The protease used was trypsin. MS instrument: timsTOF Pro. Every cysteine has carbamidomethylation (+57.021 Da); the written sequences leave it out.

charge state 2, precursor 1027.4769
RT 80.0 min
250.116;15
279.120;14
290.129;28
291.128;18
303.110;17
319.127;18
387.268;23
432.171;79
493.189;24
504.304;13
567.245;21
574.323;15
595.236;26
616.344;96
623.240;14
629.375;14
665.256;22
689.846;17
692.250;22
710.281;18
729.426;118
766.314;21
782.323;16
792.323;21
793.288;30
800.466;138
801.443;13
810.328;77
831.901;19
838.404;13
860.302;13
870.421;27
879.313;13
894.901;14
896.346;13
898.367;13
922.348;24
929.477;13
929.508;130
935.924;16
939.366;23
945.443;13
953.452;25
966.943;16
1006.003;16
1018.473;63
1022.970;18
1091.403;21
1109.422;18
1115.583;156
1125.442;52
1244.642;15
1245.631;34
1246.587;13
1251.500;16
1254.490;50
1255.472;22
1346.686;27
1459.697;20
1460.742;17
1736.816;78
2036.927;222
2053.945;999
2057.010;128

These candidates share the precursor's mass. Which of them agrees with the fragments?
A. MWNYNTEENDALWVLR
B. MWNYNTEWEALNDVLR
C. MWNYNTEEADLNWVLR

B, which is MWNYNTEWEALNDVLR. Matched b and y ions stand at 9 for A, 15 for B and 11 for C.

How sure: firm, 99%
Explained peaks:
  290.129 a2
  387.268 y3
  432.171 b3
  595.236 b4
  616.344 y5
  692.250 b5-NH3
  729.426 y6
  792.323 b6-H2O
  793.288 b6-NH3
  800.466 y7
  810.328 b6
  922.348 b7-NH3
  929.508 y8
  939.366 b7
  953.452 y15-NH3 2+
  1018.473 precursor-H2O 2+
  1115.583 y9
  1125.442 b8
  1244.642 y10
  1254.490 b9
  1459.697 y12
  1736.816 y14
  2053.945 precursor